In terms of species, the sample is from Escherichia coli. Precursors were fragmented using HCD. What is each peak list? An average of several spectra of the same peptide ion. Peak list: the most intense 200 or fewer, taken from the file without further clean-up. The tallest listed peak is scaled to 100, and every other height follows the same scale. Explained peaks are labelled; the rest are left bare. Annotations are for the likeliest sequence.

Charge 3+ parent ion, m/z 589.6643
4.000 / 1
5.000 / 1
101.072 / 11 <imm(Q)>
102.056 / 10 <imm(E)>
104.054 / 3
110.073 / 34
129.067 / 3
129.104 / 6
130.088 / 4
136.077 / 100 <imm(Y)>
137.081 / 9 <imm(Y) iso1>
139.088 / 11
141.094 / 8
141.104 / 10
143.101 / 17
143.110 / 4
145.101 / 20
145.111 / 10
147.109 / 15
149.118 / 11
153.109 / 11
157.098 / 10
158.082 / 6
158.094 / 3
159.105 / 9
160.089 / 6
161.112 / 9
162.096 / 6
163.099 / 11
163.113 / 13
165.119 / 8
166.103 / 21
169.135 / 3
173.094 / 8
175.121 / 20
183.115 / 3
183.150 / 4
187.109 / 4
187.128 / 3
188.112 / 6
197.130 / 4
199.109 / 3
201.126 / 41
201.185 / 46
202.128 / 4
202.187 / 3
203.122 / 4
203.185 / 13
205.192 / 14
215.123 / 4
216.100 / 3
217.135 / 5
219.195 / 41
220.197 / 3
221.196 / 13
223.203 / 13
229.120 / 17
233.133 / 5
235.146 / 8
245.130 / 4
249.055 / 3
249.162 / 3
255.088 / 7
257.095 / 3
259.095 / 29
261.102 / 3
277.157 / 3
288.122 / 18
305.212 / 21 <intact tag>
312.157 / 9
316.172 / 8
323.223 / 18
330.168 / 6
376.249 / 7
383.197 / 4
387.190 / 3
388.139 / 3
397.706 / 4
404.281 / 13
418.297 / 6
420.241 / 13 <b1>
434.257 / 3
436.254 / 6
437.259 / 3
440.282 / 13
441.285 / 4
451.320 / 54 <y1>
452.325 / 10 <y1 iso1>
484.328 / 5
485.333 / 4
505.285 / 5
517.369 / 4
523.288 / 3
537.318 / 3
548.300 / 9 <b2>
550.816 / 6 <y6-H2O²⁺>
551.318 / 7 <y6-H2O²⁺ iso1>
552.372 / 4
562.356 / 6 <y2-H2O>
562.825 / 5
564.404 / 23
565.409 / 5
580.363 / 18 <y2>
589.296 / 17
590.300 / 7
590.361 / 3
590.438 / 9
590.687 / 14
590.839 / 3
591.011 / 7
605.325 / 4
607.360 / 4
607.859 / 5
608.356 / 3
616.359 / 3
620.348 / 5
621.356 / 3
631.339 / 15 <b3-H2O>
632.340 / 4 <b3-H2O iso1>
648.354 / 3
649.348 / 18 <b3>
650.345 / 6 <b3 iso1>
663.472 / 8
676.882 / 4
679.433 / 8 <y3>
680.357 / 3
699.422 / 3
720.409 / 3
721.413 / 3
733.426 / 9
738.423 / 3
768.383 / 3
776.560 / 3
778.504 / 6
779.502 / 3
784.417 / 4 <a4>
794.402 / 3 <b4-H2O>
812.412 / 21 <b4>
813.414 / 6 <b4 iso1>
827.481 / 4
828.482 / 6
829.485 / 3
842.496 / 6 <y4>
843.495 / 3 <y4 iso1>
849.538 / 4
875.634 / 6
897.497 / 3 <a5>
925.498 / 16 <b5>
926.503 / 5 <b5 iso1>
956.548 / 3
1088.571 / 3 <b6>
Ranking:
1. [iTRAQ8plex]-DQTYLYVEK[iTRAQ8plex] (confidence 0.99)
PTMs: an iTRAQ 8-plex tag on the N-terminus and an iTRAQ 8-plex tag on K9
Elemental formula: C67[13C]14H127N17[15N]2O24
Calculated mass: 1765.9712 Da
Backbone bonds with an ion: 8 of 8
Organism: Escherichia coli
Order not fixed by the main ion series: none